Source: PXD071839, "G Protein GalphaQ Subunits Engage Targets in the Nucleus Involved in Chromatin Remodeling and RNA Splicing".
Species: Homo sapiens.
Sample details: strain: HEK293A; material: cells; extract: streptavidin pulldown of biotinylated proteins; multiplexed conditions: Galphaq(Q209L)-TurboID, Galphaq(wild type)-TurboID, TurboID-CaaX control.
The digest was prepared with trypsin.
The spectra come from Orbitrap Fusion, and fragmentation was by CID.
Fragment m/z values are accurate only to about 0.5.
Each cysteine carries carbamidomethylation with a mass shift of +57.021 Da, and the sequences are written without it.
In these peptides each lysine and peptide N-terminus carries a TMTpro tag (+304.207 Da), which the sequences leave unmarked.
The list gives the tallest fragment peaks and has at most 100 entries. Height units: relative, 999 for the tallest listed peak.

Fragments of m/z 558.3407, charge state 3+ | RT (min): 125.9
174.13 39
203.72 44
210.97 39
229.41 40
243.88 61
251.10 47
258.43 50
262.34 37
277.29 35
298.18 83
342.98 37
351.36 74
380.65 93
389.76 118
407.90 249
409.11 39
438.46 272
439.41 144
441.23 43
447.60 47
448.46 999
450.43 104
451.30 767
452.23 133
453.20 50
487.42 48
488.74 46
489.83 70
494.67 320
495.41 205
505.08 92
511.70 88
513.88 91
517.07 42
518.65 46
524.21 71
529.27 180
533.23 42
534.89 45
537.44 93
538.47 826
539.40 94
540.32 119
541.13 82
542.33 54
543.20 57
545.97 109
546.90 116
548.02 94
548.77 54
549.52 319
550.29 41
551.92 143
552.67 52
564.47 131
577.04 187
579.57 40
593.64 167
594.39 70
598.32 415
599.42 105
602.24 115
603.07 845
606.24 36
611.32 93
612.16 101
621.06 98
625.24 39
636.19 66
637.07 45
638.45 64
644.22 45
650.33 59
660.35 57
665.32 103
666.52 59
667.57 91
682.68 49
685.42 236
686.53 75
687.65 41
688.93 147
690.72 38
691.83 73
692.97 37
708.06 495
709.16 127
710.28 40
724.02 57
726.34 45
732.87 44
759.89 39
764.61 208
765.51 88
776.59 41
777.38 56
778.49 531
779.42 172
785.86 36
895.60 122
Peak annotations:
ion	m/z
y5++	448.46
b9-H2O++	603.07
b8++	538.47
y1	451.30
b5	778.49
y2	598.32
b7++	494.67
b6++	438.46
y3	685.42
b5 isotope	779.42
y1 isotope	452.23
b3	564.47
y5	895.60
b5++	389.76
y2 isotope	599.42
b4	665.32
b9++	612.16
y6++	505.08
y3 isotope	686.53
b4 isotope	666.52
Peptide: STATLPLSFK
ID confidence: secure, 99%
Could also be: none close
Formula: C65[13C]14H131N13[15N]4O21
Error: -3.2 ppm
Backbone bonds with an ion: 7 of 9
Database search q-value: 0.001
Protein: Muscarinic acetylcholine receptor M3 (CHRM3, P20309)
Position in protein: 450-459
Species: Homo sapiens
Neutral mass: 1672.000 Da
Order not fixed by the main ion series: S1-A3